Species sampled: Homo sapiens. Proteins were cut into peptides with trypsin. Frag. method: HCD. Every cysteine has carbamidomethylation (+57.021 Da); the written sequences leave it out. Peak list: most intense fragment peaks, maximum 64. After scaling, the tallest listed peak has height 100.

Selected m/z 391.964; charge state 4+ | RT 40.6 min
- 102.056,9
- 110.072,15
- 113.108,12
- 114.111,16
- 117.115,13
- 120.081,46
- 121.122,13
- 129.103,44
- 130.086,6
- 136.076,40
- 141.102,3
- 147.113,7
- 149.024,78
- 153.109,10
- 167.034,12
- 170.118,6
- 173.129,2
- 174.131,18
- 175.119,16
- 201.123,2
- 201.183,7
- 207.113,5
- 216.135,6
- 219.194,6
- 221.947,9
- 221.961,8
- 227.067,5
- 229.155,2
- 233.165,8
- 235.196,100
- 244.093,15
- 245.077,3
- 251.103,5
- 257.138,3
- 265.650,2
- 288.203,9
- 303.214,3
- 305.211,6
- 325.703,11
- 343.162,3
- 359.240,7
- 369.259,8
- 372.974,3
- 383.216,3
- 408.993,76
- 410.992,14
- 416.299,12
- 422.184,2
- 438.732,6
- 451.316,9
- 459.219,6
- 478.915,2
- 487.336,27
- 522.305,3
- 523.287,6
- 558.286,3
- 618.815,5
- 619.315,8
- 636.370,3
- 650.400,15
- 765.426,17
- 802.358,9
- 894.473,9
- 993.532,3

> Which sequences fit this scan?
ISKDQVEDYALRK
Certainty: 0.99
Other candidates: n/a

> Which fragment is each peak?
immonium E	102.056
y1-H2O	129.103
y1-NH3	130.086
immonium Y	136.076
y1	147.113
a2	173.129
b2	201.123
y2	303.214
y5²⁺	325.703
int DQV	343.162
y6²⁺	383.216
y3	416.299
y7-H2O²⁺	438.732
int SKDQ	459.219
y4	487.336
y10²⁺	618.815
y10²⁺ 13C	619.315
y5	650.400
y6	765.426
y7	894.473
y8	993.532